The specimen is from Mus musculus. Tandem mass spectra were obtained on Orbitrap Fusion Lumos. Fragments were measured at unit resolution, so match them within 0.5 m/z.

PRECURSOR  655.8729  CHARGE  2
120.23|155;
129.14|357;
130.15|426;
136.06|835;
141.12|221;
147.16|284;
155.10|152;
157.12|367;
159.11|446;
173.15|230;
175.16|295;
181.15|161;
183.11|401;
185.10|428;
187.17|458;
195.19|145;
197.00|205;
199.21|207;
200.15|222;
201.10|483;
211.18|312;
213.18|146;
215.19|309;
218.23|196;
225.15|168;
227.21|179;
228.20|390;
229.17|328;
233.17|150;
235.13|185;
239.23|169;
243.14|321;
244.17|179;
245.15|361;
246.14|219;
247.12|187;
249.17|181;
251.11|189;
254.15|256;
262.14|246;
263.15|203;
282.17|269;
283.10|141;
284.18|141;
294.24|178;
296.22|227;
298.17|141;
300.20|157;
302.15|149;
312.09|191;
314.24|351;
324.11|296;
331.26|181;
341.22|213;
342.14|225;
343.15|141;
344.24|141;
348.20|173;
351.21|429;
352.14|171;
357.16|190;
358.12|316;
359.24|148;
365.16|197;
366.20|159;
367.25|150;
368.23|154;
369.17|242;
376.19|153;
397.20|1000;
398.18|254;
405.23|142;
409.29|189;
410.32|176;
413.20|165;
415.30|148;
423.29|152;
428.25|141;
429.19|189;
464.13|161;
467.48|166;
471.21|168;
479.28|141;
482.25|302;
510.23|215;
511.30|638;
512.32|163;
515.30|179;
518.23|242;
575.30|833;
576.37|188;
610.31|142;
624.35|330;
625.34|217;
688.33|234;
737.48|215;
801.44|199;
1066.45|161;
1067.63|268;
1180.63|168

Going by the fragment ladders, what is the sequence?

Charge 2+ and m/z 655.8729 put the neutral mass of the precursor at 1309.731 Da.

y ladder (C-terminus first), start = water + proton (19.018):
y1 147.16: +128.14 = K/Q
y2 218.23: +71.07 = A
y3 331.26: +113.03 = L/I
y5 575.30: +244.04 = a gap that could be D + E, or F + P, or L/I + M, or M(+15.99) + P
y6 688.33: +113.03 = L/I
y7 801.44: +113.11 = L/I
Going from the last y ion to the whole peptide (MH+): 509.30 = a gap, left open

The b ions, taken from the N-terminus, build up from a proton (1.007):
b2 211.18: +210.17 = a gap that could be L/I + P
b3 282.17: +70.99 = A
b4 397.20: +115.03 = D
b5 510.23: +113.03 = L/I

Combined: <gap 210.17>ADLLL<gap 244.04>LA(K/Q). These steps give only the mass of each gap. Any L could be I.

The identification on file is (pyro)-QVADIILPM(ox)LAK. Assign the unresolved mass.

Gap 210.17 -> (pyro)-QV (210.100)
Gap 244.04 -> PM(ox) (244.088)
Whole peptide: calculated 1309.732 Da, measured 1309.731.

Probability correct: 99%
Annotation:
- b4, 397.20
- y5, 575.30
- a2, 183.11
- y1-H2O, 129.14
- b2, 211.18
- a5, 482.25
- y1, 147.16
- b3, 282.17
- a3, 254.15
- b4 isotope, 398.18
- a4, 369.17
- y6, 688.33
- y2-H2O, 200.15
- b5, 510.23
- y7, 801.44
- y2, 218.23
- y5 isotope, 576.37
- y3, 331.26